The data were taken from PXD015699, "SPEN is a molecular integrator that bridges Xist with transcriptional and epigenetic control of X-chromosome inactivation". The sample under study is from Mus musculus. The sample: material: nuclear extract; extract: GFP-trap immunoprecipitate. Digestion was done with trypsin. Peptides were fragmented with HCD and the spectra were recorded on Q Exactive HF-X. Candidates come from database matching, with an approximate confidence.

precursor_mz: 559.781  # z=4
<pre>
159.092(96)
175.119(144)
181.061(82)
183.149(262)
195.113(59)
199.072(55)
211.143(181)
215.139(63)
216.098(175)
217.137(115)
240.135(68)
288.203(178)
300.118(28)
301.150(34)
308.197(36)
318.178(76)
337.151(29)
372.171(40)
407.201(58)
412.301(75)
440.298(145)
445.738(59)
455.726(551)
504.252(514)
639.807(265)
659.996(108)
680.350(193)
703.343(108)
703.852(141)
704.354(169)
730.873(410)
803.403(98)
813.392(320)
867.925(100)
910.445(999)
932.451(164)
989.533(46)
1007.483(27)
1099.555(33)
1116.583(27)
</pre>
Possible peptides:
- KMLEEAQKSWDRESTEIR	confident, 99%
PTMs: none | Explained intensity: 40% | Backbone bonds with an ion: 10 of 17 | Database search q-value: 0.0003 | Species: Mus musculus | Order taken from the database: M2-L3, A6-Q7, S9-D11, R12-T15
Annotated peaks: 159.092 (immonium W); 175.119 (y1); 288.203 (y2); 445.738 (y7^2); 639.807 (y10^2); 703.343 (y17^3); 703.852 (y11^2); 704.354 (y11^2 isotope); 803.403 (y13^2); 867.925 (y14^2); 910.445 (b15^2); 932.451 (y15^2)